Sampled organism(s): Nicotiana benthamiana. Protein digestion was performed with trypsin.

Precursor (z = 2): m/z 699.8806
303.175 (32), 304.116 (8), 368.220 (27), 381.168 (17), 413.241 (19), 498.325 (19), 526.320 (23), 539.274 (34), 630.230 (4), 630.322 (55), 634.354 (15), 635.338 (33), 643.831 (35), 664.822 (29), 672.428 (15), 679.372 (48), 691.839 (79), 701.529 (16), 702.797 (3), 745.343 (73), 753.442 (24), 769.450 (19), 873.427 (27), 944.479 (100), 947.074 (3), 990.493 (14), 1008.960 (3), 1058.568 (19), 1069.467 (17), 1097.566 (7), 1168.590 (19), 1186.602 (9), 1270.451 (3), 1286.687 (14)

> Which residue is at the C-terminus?
Arginine (R).

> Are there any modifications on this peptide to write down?
Modifications to report: none.

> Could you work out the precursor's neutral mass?
1397.747 Da, where the mass equals 2 times (m/z − 1.00728).

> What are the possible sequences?
IVEIAKDPTEQR
Match confidence: 99%
Not ruled out: none

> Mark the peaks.
303.18: y2 +QR
630.32: y5 +PTE
745.34: y6 +D
873.43: y7 +K
944.48: y8 +A
1186.60: y10 +EI
526.32: b5
769.45: b7 +KD
1168.59: y10-H2O
498.33: a5